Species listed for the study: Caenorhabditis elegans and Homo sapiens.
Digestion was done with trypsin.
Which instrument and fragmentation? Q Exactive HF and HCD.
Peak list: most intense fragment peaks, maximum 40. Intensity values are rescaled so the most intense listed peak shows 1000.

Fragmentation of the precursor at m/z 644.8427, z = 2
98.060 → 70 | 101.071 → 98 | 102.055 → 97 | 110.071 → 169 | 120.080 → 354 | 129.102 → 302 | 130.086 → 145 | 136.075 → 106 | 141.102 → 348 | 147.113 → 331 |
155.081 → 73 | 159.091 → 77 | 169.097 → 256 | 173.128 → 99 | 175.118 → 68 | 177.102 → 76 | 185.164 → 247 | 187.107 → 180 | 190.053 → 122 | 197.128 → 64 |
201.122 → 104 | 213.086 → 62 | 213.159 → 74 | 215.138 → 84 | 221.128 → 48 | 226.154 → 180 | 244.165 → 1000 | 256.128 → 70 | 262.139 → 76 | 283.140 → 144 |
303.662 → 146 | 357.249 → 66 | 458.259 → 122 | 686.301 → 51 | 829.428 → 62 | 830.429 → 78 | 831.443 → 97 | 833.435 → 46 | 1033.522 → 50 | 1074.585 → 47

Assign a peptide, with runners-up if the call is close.
PASSLDDVFLPK
Estimated probability: 99%
Alternatives: none found

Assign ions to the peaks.
147.11 is y1, 244.17 is y2, 357.25 is y3, 833.44 is y7, 169.10 is b2, 256.13 is b3, 686.30 is b7, 129.10 is y1-H2O, 130.09 is y1-NH3, 226.15 is y2-H2O, 141.10 is a2, 173.13 is int. SL-CO, 201.12 is int. SL, 120.08 is F immonium

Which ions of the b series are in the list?
b2, b3 and b7.